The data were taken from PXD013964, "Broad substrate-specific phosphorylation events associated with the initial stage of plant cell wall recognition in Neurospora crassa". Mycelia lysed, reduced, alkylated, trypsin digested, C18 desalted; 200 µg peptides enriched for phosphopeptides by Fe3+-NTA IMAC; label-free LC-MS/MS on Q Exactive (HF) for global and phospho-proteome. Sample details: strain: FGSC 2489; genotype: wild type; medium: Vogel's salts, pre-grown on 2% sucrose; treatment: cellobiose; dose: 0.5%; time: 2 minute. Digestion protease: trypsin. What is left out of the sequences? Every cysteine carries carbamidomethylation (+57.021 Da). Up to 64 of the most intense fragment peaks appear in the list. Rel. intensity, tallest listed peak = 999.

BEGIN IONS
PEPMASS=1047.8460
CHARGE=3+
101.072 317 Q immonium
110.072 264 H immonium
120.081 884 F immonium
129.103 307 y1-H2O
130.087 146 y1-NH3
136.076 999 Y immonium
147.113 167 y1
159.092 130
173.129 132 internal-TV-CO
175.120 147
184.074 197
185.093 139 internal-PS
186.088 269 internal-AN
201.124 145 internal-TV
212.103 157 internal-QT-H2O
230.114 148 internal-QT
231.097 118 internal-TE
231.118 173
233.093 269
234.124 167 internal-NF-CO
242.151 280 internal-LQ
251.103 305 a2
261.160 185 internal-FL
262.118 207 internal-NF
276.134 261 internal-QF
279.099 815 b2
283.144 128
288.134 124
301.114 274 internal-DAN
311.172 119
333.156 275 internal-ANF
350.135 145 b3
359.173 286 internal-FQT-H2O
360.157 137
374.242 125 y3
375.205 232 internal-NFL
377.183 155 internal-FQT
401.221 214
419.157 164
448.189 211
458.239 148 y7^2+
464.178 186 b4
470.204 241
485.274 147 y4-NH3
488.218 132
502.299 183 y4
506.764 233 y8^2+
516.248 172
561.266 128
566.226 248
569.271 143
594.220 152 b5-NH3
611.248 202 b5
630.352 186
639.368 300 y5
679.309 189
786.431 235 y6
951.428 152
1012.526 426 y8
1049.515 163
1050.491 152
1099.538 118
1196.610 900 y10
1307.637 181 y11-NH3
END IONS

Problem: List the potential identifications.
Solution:
1. YDANFLLQFQTVFTEQPSPEFHQQVK	99%

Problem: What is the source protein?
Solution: MIF4G domain-containing protein (NCU07868, U9WGE0), residues 939 to 964.